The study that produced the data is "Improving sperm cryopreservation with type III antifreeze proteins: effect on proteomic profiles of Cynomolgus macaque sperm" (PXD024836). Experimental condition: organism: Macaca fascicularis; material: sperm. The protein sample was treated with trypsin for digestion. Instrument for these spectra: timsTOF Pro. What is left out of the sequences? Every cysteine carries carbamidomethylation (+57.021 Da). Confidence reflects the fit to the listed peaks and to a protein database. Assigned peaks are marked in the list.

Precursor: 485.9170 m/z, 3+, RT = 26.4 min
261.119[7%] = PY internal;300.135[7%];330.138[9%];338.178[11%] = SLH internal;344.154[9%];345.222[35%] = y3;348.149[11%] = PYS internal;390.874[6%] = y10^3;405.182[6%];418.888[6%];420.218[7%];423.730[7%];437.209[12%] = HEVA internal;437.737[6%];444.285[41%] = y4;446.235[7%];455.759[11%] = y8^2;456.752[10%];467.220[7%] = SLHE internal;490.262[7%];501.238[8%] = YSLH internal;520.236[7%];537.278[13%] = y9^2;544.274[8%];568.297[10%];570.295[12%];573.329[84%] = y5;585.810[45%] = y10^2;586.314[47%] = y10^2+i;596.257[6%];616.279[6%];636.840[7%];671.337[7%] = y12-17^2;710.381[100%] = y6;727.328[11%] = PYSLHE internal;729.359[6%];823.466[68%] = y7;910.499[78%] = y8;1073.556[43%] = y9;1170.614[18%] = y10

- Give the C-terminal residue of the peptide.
  Arginine, written R.

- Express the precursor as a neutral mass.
  Neutral mass = 3 × (m/z − 1.00728) = 1454.729 Da.

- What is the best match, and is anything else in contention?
    PSTPYSLHEVAVR - 99%